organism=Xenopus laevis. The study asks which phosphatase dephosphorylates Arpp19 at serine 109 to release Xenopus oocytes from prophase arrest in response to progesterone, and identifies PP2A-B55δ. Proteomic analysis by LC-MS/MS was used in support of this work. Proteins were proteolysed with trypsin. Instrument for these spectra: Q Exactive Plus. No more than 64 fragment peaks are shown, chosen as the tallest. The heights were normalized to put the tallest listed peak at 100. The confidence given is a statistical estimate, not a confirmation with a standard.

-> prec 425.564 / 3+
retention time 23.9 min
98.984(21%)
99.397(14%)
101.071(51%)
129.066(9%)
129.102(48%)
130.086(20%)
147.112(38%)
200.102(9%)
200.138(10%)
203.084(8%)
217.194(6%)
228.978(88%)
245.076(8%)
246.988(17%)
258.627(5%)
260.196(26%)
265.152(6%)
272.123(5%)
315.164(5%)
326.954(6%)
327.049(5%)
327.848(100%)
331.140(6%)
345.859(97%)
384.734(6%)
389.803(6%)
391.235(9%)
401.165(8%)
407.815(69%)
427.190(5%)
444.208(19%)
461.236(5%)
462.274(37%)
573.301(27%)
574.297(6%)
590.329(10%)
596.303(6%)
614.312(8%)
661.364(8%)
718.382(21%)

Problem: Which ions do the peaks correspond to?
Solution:
m/z 101.07: Q immonium
m/z 129.10: y1-H2O
m/z 147.11: y1
m/z 462.27: y4
m/z 573.30: y5-NH3
m/z 260.20: y2
m/z 718.38: y7
m/z 130.09: y1-NH3
m/z 444.21: b4
m/z 200.14: b2
m/z 590.33: y5
m/z 391.24: y3
m/z 661.36: y6
m/z 614.31: b6
m/z 596.30: b6-H2O
m/z 331.14: internal-QAM
m/z 315.16: b3

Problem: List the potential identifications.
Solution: AKDEIGAQAMLK - confident, 99%

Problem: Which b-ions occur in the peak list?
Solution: b2, b3, b4 and b6.

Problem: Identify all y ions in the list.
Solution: y1, y2, y3, y4, y5, y6 and y7.

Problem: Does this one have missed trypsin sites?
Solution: It contains 1, located after K2.